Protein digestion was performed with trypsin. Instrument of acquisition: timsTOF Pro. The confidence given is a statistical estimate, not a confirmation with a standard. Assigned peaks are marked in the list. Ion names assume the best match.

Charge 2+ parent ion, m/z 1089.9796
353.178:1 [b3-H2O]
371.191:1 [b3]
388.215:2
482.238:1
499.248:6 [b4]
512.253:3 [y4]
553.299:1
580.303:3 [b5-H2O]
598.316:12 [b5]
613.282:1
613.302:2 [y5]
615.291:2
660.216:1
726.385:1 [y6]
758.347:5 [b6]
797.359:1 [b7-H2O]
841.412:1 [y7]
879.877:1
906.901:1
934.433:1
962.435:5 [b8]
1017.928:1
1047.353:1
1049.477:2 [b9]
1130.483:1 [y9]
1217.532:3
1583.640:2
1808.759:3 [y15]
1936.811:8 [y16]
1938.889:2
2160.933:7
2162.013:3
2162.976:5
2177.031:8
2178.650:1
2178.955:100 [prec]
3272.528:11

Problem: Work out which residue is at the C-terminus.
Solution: The residue is lysine (K).

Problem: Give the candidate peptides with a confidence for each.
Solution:
1. EIQQVC[+57.0215]GFSC[+57.0215]EDITSMFK 99%